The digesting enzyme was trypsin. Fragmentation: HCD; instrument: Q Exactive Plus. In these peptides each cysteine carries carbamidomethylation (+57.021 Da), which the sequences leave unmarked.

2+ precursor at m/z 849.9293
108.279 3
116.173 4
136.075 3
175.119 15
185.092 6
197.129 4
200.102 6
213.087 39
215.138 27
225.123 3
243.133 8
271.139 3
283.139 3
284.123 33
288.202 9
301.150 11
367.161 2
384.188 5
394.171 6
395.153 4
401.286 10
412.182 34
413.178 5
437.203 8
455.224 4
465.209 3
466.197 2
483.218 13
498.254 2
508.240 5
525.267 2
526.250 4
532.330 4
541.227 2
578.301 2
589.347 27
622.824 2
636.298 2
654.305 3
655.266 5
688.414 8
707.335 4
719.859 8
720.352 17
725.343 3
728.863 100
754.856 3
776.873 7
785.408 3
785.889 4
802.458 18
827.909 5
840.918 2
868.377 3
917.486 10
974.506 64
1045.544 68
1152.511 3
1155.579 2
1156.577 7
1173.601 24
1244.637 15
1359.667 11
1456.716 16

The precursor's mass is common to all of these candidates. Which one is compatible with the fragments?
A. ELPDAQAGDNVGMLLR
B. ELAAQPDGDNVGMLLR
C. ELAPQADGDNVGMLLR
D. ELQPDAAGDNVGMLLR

A, peptide ELPDAQAGDNVGMLLR.

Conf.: 99%
Matched peaks: 175.12 y1, 185.09 internal-PD-28, 200.10 internal-AQ, 213.09 internal-PD, 215.14 a2, 225.12 b2-18, 243.13 b2, 271.14 internal-AQA, 284.12 internal-PDA, 288.20 y2, 401.29 y3, 412.18 internal-PDAQ, 437.20 b4-18, 483.22 internal-PDAQA, 498.25 a5, 508.24 b5-18, 526.25 b5, 532.33 y4, 578.30 y11-18^2, 589.35 y5, 622.82 y12^2, 636.30 b6-18, 654.31 b6, 688.41 y6, 707.34 b7-18, 719.86 y14-18^2, 720.35 y14-17^2, 725.34 b7, 728.86 y14^2, 785.41 y15^2, 802.46 y7, 840.92 prec-18^2, 917.49 y8, 974.51 y9, 1045.54 y10, 1156.58 y11-17, 1173.60 y11, 1244.64 y12, 1359.67 y13, 1456.72 y14